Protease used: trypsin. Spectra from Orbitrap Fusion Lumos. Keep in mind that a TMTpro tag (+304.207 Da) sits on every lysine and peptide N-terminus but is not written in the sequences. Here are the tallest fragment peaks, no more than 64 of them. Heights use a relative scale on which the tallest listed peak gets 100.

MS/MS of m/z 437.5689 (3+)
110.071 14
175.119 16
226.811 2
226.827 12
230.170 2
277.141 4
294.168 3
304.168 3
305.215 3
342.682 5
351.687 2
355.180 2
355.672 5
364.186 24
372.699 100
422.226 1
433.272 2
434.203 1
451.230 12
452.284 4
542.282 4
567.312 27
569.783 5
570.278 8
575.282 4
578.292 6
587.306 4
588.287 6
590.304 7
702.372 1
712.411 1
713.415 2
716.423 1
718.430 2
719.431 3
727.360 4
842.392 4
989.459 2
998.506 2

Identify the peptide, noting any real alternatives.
{"FDHRFER": "confident"}

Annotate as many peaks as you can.
y5++: 372.699
b2+: 567.312
y5-NH3++: 364.186
y1+: 175.119
Imm-H: 110.071
y3+: 451.230
internal HRFE: 570.278
y4-NH3+: 590.304
b1+: 452.284
y6-NH3+: 842.392
y5-NH3+: 727.360
internal HR: 294.168
whole tag: 305.215
y4++: 304.168
y3-NH3+: 434.203
b4-NH3++: 422.226

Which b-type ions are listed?
b1 and b2.

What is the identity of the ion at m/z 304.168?
The peak at m/z 304.168 is the ion y4++, which here means the last 4 residues (RFER), charge 2+.